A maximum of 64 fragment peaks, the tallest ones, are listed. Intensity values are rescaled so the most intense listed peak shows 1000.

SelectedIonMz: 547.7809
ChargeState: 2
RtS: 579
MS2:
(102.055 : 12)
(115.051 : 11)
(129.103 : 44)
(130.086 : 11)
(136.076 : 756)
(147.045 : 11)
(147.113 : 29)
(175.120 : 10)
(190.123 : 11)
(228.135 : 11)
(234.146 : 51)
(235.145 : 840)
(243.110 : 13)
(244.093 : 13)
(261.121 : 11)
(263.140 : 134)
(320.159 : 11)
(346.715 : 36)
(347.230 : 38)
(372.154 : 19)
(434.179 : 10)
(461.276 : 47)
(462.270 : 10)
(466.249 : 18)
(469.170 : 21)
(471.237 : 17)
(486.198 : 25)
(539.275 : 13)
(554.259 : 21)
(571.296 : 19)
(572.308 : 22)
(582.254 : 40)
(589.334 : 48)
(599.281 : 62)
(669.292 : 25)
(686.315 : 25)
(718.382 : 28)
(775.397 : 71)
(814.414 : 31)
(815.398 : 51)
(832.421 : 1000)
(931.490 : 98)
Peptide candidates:
* YVGGEQNLSK (0.99)
Molecular formula: C47H75N13O17 | Bond coverage: 9 of 9 | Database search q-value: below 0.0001 | Neutral mass: 1093.547 Da | Residues whose order the peaks leave open: none
Fragment ions:
102.06 → imm(E)
115.05 → int(GG)
129.10 → y1-H2O
130.09 → y1-NH3
136.08 → imm(Y)
147.11 → y1
228.14 → int(NL)
234.15 → y2
235.15 → a2
243.11 → int(QN)
244.09 → int(GGE)
263.14 → b2
320.16 → b3
347.23 → y3
372.15 → int(EQN)
461.28 → y4
466.25 → y9++
572.31 → y5-NH3
589.33 → y5
718.38 → y6
775.40 → y7
814.41 → y8-H2O
815.40 → y8-NH3
832.42 → y8
931.49 → y9

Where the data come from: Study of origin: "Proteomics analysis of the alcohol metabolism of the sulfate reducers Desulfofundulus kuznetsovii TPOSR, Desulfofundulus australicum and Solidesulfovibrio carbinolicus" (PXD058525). The peptides come from proteins digested with trypsin. MS/MS on Orbitrap Exploris 480, fragmentation by HCD.